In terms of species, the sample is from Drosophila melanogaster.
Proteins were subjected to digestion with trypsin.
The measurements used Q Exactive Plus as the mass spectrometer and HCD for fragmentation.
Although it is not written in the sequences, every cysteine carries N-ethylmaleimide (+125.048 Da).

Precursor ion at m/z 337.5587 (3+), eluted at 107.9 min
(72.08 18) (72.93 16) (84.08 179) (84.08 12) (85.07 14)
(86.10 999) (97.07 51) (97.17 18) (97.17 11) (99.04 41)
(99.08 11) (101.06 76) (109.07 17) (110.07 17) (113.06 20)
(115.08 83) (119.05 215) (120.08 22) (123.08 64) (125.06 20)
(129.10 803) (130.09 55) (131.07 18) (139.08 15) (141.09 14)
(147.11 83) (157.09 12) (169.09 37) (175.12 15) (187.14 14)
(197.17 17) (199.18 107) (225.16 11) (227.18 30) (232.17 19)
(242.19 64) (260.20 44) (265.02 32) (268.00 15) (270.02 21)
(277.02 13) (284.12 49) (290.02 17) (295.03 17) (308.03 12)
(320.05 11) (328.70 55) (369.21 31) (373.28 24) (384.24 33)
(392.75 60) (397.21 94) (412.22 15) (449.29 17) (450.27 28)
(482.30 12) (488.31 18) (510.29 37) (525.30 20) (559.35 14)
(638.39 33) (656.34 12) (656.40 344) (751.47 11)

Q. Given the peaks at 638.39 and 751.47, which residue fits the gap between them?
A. The spacing of 113.08 matches leucine or isoleucine (L/I), whose residue mass is 113.08.

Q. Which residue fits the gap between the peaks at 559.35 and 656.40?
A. The match is proline (P): gap 97.05, residue mass 97.05.

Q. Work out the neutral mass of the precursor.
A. It is 1009.654 Da, since (m/z − 1.00728) × 3 gives that value.

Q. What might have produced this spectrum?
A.
1. LLKPADIIK, firm, 99%

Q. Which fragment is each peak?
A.
- 84.08: immonium K-NH3
- 86.10: immonium L/I
- 129.10: y1-H2O
- 130.09: y1-NH3
- 147.11: y1
- 187.14: y3++
- 199.18: a2
- 227.18: b2
- 242.19: y2-H2O
- 260.20: y2
- 284.12: PAD internal
- 328.70: y6++
- 373.28: y3
- 384.24: y7-NH3++
- 392.75: y7++
- 397.21: PADI internal
- 412.22: KPAD internal
- 449.29: y8++
- 488.31: y4
- 510.29: PADII internal
- 559.35: y5
- 638.39: b6
- 656.40: y6
- 751.47: b7

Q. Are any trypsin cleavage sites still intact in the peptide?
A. Missed sites: 0.